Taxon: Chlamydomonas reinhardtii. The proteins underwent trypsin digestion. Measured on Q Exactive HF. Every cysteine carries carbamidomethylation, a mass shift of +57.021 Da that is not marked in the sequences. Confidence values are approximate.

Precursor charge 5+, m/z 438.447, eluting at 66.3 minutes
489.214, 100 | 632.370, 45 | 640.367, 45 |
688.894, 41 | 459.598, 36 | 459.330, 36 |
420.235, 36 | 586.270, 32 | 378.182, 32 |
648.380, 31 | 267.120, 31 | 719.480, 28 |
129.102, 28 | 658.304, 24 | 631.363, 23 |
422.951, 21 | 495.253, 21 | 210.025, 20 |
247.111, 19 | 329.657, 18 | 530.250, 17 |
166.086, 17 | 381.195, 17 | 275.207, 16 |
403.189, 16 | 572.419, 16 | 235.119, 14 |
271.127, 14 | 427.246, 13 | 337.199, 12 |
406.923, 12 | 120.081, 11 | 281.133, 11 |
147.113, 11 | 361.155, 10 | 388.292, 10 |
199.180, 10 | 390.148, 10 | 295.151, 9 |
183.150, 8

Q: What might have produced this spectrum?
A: VM(ox)NQPLLPHSHAQFLALKK
Confidence: 0.99
Next best: none found

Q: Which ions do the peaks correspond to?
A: 120.08 is F immonium, 129.10 is y1-18, 147.11 is y1, 235.12 is PH internal, 247.11 is b2, 275.21 is y2, 361.16 is b3, 388.29 is y3, 427.25 is y11(3+), 459.33 is y4, 459.60 is y12(3+), 489.21 is b4, 530.25 is PHSHA internal, 572.42 is y5, 586.27 is b5, 631.36 is y11-18(2+), 640.37 is y11(2+), 658.30 is PHSHAQ internal, 688.89 is y12(2+), 719.48 is y6

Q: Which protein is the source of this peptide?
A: Phospholipid/glycerol acyltransferase domain-containing protein (CHLRE_05g248150v5, A0A2K3DS05), residues 318 to 336.

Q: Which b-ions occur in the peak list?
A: b2, b3, b4 and b5.

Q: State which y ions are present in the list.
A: y1, y2, y3, y4, y5, y6, y11 and y12.

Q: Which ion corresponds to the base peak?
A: The signal at m/z 489.214 corresponds to b4, namely the first 4 residues (VMNQ), charge 1+.